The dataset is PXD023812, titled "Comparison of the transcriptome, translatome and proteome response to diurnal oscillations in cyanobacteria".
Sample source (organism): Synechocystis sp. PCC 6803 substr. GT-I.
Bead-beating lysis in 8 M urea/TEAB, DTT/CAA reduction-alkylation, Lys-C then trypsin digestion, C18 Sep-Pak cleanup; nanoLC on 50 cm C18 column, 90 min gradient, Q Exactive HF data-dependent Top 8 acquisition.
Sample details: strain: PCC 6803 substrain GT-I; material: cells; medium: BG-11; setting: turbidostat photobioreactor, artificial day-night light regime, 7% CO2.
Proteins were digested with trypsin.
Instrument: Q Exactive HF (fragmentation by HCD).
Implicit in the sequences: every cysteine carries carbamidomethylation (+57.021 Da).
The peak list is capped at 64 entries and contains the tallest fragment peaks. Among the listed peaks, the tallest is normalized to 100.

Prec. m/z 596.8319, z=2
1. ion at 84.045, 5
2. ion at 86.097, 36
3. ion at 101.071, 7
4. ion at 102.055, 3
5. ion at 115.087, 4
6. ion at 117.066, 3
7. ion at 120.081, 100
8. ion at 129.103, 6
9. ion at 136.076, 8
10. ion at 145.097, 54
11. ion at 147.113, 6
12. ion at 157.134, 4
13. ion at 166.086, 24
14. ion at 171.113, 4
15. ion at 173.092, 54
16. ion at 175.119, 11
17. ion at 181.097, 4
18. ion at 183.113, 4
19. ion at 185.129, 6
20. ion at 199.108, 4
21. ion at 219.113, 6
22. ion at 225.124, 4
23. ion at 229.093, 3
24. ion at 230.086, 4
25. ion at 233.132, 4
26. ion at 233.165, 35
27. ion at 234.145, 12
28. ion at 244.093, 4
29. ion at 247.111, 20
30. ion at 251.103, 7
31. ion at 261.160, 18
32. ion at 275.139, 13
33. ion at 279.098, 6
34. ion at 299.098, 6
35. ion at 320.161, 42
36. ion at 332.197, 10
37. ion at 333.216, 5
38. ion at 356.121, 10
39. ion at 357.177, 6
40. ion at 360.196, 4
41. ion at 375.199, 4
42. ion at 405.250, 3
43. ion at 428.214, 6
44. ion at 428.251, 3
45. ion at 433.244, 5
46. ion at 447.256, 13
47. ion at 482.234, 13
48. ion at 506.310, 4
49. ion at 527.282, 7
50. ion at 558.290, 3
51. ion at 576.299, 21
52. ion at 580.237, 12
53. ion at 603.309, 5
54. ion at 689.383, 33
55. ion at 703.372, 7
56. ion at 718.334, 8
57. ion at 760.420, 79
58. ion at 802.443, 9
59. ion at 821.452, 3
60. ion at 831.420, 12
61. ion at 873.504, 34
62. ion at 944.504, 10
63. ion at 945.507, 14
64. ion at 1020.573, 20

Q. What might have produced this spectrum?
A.
- TAFLAIENVSK, probability 99%

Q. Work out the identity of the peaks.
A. 84.045 (imm(E-18)), 86.097 (imm(L/I)), 102.055 (imm(E)), 120.081 (imm(F)), 129.103 (y1-18), 145.097 (a2), 147.113 (y1), 157.134 (int(LA-28)), 173.092 (b2), 185.129 (int(LA)), 219.113 (int(AF)), 233.165 (int(FL-28)), 234.145 (y2), 244.093 (int(EN)), 261.160 (int(FL)), 320.161 (b3), 332.197 (int(AFL)), 333.216 (y3), 357.177 (int(IEN)), 405.250 (a4), 428.214 (int(AIEN)), 428.251 (y8-18^2), 433.244 (b4), 447.256 (y4), 558.290 (y5-18), 576.299 (y5), 689.383 (y6), 760.420 (y7), 873.504 (y8), 1020.573 (y9)

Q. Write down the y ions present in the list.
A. y1, y2, y3, y4, y5, y6, y7, y8 and y9.

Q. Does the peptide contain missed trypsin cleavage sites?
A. Count: 0.